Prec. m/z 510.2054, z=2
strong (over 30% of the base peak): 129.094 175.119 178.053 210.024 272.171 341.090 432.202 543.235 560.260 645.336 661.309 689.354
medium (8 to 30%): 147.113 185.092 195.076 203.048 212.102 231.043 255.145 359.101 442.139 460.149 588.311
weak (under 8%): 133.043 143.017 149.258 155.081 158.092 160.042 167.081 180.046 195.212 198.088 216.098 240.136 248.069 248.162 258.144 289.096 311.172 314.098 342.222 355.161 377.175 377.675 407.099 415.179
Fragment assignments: 175.119 [y1 +R], 272.171 [y2 +P], 432.202 [y3 +C[+57.0215]], 560.260 [y4 +Q], 661.309 [y5 +T], 231.043 [b2 +C[+39.9949]S], 359.101 [b3 +Q], 460.149 [b4 +T], 158.092 [y1-NH3], 255.145 [y2-NH3], 415.179 [y3-NH3], 543.235 [y4-NH3], 341.090 [b3-H2O], 442.139 [b4-H2O], 203.048 [a2], 198.088 [SQ-H2O internal], 216.098 [SQ internal], 289.096 [QC[+57.0215] internal], 133.043 [imm. C(cam)]
Suggested sequence: C[+39.9949]SQTQC[+57.0215]PR
Confidence: moderate
Precursor neutral mass: 1018.396 Da

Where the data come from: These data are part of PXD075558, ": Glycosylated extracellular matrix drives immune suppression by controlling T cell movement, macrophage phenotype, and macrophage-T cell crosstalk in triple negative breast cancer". Taxonomy: Homo sapiens. Protease: trypsin. The mass spectrometer was Q Exactive.